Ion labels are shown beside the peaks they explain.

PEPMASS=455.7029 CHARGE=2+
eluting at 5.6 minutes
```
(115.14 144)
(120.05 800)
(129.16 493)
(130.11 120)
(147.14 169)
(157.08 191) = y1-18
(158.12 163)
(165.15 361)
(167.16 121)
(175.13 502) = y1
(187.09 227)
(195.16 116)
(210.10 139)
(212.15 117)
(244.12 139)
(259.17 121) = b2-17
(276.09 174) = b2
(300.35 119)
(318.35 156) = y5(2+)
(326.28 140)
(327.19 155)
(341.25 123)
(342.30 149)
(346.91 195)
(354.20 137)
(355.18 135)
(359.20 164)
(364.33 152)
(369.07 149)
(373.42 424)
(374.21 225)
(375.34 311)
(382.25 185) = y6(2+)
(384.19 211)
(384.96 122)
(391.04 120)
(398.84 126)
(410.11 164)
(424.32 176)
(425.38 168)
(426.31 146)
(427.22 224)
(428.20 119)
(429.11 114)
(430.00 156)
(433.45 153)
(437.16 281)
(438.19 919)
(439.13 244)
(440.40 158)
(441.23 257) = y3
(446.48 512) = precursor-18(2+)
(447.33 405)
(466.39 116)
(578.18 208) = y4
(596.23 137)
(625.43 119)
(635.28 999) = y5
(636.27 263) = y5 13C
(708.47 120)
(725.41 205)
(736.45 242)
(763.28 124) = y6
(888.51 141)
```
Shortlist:
1) FQGHCYR | 0.95
Elemental formula: C40H55N13O10S | Calculated monoisotopic mass: 909.3916 Da | Explained intensity: 26% | Bonds covered: 5 of 6 | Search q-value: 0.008

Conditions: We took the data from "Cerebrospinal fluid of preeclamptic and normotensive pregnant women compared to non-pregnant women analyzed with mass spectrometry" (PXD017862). Organism: Homo sapiens. Sample details: material: cerebrospinal fluid; clinical group: non-pregnant. The digesting enzyme was trypsin. How were the spectra acquired? On Orbitrap Fusion Lumos, using HCD. Fragment m/z values are accurate only to about 0.5.